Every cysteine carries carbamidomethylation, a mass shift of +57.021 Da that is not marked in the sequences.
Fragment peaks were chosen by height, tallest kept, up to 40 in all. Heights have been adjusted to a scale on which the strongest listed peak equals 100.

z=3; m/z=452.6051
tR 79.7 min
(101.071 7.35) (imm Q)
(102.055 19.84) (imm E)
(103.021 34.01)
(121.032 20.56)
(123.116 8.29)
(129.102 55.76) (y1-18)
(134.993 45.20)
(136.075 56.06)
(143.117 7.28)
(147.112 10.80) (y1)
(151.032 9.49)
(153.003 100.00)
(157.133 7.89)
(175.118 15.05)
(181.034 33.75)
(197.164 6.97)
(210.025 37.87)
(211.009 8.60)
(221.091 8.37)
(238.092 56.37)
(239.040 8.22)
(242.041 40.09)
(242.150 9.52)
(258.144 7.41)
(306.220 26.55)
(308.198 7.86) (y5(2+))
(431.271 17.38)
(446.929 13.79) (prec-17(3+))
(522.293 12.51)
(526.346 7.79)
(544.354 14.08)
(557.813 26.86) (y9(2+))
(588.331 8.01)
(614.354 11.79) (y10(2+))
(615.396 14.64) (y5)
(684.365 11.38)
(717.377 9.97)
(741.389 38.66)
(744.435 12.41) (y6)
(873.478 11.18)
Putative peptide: KLLEQERAQIK, 90%
Formula: C59H106N18O18; Monoisotopic mass: 1354.7932 Da; Precursor error: +0.2 ppm; Explained intensity: 21%; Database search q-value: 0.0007; Protein: Coiled-coil domain-containing protein 127 (Ccdc127, Q3TC33); Location: 118-128; Protein's organism: Mus musculus; Measured neutral mass: 1354.793 Da; Order not fixed by the main ion series: L3-Q5, R7-I10

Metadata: Organisms in this study: Homo sapiens and Mus musculus. Peptides were generated by digestion with trypsin. Spectra were acquired on Q Exactive.